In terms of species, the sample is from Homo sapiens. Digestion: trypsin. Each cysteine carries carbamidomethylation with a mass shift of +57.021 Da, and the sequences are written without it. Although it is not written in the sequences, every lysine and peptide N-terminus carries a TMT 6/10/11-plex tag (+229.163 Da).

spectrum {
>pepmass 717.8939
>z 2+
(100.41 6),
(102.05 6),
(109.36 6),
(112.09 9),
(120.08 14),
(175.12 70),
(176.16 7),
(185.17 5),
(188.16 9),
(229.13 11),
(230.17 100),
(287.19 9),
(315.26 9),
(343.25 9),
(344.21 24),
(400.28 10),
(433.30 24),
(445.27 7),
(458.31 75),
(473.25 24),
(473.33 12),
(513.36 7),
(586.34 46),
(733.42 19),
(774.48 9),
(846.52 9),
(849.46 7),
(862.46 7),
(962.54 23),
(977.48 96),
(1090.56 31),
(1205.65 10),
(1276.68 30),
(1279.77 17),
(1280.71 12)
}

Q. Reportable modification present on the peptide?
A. No, there is none to report.

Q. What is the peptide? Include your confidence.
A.
1. GGELFEDIVAR (confident, 99%)

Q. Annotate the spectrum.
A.
- y1, 175.12
- y4, 458.31
- y7, 849.46
- y8, 962.54
- b1, 287.19
- b2, 344.21
- b3, 473.25
- b4, 586.34
- b5, 733.42
- b6, 862.46
- b7, 977.48
- b8, 1090.56
- y2-NH3, 229.13
- a3, 445.27
- E immonium, 102.05
- R-NH3 immonium, 112.09
- F immonium, 120.08
- intact tag, 230.17

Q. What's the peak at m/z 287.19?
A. m/z 287.19 is identified as b1, representing the first residue (G), charge 1+.

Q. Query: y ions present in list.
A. y1, y4, y7 and y8.